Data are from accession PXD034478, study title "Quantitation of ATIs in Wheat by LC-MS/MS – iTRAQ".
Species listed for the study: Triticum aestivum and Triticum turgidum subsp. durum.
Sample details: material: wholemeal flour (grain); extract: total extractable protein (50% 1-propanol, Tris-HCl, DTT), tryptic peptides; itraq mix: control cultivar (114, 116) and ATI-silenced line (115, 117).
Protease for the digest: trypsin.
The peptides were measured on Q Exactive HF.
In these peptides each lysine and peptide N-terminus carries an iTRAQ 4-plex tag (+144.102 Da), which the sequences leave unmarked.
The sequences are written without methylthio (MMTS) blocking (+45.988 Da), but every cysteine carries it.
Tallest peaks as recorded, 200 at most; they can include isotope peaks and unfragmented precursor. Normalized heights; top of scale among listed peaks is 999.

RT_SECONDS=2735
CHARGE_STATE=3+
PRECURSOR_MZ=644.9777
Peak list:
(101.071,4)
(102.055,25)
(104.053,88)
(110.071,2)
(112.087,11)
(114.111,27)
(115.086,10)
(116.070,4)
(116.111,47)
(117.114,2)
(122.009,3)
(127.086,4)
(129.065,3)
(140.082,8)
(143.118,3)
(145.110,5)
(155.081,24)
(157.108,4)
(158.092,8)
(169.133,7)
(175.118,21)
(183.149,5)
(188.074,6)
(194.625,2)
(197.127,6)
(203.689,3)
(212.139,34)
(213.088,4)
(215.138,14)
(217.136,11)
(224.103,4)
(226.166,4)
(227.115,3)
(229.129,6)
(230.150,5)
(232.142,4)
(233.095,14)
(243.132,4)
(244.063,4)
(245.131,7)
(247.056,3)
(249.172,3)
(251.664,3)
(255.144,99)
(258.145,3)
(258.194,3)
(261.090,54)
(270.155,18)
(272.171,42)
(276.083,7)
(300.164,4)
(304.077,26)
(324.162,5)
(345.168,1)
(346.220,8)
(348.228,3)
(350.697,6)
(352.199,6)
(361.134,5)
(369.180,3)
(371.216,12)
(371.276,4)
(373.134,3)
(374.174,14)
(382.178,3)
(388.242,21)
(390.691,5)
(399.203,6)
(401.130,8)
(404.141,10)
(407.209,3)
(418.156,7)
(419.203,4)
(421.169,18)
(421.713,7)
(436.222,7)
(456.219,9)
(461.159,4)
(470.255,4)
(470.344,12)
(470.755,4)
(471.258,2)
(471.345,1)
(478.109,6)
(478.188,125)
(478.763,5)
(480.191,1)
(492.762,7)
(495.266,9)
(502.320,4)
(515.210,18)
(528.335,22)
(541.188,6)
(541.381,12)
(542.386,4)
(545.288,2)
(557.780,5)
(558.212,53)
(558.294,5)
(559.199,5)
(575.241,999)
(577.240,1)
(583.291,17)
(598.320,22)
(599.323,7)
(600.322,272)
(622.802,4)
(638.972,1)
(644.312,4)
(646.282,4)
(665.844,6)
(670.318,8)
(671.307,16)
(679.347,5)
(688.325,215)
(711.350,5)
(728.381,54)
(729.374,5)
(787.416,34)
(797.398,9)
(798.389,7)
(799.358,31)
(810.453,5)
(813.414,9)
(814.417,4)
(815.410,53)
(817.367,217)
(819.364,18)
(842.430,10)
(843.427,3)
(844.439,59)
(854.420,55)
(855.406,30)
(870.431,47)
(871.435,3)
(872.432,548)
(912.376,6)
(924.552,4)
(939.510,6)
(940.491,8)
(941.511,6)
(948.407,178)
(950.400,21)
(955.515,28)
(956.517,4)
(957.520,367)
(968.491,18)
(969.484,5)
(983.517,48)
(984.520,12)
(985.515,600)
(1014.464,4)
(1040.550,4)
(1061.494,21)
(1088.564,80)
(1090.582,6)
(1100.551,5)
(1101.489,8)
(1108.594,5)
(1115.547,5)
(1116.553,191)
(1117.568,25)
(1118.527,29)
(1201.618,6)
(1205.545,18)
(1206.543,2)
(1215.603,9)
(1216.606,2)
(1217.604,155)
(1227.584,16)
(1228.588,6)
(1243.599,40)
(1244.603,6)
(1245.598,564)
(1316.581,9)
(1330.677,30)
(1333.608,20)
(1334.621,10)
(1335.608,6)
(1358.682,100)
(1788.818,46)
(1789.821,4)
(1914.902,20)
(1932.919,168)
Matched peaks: y1 +R = 175.118, y2 +P = 272.171, y3 +C = 421.169, y4 +G = 478.188, y5 +P = 575.241, y6 +L = 688.325, y7 +E = 817.367, y8 +M = 948.407, y9 +L = 1061.494, y11 +SG = 1205.545, y12 +Q = 1333.608, b1 +S = 232.142, b2 +R = 388.242, b2^2 = 194.625, b4 +PD = 600.322, b5 +Q = 728.381, b6 +S = 815.410, b7 +G = 872.432, b8 +L = 985.515, b9 +M = 1116.553, b10 +E = 1245.598, b11 +L = 1358.682, y1-H2O = 157.108, y1-NH3 = 158.092, y2-NH3 = 255.144, y3-NH3 = 404.141, y4-NH3 = 461.159, y5-NH3 = 558.212, y7-H2O = 799.358, y10-NH3 = 1101.489, y12-NH3 = 1316.581, b2-NH3 = 371.216, b4-NH3 = 583.291, b5-NH3 = 711.350, b6-H2O = 797.398, b6-NH3 = 798.389, b6-H2O^2 = 399.203, b7-H2O = 854.420, b7-NH3 = 855.406, b8-NH3 = 968.491, b10-H2O = 1227.584, a6 = 787.416, a7 = 844.439, a8 = 957.520, a9 = 1088.564, a10 = 1217.604, prec-H2O^3 = 638.972, prec = 1932.919, internal PG-CO = 127.086, internal PG = 155.081, internal PD = 213.088, internal EL-CO = 215.138, internal LM-CO = 217.136, internal ME-CO = 233.095, internal EL = 243.132, internal LM = 245.131, internal CP = 247.056, internal SGL = 258.145, internal ME = 261.090, internal PGC = 304.077, internal LME = 374.174, internal PGCP = 401.130, imm(Q) = 101.071, imm(E) = 102.055, imm(M) = 104.053, imm(R-NH3) = 112.087, intact tag = 145.110, tag reporter = 114.111, tag reporter = 116.111, tag reporter = 117.114, y11 iso1 = 1206.543, b10-H2O iso1 = 1228.588, y12 iso1 = 1334.621
Peptide call: SRPDQSGLMELPGCPR [confident]
PTMs: only the fixed ones
Chemical formula: C76[13C]3H133N24[15N]O25S3
Calculated monoisotopic mass: 1931.9138 Da
Precursor mass error: -1.3 ppm
Matched intensity: 86%
Backbone bonds with an ion: 14 of 15
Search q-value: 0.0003
Order not fixed by the main ion series: P3-D4